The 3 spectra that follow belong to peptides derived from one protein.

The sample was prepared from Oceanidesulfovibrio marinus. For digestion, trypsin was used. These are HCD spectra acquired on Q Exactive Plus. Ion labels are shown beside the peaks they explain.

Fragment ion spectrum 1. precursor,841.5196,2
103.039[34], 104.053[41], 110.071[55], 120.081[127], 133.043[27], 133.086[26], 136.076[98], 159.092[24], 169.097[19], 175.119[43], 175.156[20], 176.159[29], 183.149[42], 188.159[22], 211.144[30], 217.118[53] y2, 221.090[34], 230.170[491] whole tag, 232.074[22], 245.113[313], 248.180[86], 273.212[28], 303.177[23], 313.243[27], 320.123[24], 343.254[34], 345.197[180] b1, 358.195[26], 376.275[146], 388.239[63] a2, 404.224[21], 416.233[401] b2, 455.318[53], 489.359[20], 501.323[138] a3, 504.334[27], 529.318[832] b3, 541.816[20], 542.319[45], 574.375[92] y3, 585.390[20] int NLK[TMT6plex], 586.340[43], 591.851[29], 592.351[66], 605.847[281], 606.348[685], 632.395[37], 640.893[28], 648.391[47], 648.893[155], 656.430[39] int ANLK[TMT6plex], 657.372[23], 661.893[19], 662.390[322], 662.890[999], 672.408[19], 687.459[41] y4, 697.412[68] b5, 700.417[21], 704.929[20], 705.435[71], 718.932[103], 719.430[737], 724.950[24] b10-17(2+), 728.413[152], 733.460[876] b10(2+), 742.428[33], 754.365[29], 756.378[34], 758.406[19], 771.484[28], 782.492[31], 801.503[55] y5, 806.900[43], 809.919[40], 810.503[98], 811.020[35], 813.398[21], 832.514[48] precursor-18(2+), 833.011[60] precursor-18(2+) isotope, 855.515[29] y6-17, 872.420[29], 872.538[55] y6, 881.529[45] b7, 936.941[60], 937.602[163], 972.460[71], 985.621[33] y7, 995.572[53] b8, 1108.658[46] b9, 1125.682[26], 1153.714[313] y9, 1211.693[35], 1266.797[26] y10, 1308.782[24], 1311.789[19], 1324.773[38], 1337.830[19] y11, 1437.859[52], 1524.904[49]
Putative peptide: [TMT6plex]-DALPALANLK[TMT6plex]PT, probability 99%

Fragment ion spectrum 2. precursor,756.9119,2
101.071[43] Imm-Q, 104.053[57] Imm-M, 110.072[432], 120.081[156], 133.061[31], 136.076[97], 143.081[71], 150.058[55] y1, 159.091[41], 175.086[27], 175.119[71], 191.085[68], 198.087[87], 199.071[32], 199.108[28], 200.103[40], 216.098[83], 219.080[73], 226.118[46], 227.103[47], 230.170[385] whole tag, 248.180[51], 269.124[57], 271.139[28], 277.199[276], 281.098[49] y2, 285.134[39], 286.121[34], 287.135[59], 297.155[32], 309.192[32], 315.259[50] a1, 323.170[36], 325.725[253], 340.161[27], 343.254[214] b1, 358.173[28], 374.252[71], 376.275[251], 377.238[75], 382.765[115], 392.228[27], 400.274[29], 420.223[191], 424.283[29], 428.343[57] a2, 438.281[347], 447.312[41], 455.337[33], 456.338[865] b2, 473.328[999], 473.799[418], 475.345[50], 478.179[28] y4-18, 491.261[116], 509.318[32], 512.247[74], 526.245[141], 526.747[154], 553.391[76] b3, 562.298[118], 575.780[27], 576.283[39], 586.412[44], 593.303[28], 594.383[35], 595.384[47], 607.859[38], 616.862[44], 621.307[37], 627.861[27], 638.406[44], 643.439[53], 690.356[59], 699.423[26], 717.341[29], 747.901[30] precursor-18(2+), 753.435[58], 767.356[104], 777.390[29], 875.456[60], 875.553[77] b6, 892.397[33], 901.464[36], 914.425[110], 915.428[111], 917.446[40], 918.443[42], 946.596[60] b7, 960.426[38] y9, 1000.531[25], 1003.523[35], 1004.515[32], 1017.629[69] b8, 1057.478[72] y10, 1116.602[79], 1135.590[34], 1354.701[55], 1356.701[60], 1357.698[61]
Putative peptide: [TMT6plex]-LIPPPQAAQSMM, probability 99%

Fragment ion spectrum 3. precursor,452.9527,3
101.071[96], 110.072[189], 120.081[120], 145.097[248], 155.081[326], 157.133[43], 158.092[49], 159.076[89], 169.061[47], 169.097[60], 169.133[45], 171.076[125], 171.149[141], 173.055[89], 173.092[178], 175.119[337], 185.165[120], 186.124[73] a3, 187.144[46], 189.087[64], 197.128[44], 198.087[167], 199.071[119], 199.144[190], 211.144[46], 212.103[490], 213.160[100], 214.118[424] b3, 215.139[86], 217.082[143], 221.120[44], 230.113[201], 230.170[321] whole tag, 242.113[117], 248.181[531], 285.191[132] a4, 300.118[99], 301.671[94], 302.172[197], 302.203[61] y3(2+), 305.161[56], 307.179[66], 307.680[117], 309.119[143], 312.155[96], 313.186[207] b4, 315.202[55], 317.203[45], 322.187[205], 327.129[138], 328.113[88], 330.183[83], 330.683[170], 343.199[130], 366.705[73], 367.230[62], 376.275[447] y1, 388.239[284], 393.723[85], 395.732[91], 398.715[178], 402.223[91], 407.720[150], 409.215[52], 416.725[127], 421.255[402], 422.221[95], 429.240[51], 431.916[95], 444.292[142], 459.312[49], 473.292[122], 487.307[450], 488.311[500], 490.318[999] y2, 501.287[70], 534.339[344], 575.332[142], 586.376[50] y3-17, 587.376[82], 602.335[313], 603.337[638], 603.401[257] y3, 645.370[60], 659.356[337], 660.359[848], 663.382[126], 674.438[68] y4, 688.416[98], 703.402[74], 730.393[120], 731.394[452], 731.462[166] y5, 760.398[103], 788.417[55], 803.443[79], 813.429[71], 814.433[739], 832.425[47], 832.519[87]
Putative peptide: GGVVVLTGALNK[TMT6plex], probability 99%

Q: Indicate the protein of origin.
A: FAD-binding protein (DQK91_10490, A0A6P1ZFW2).

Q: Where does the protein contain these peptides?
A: GGVVVLTGALNK (85-96), LIPPPQAAQSMM (213-224), DALPALANLKPT (325-336).

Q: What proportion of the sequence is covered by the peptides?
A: That is 36 of 463 residues, so 8%.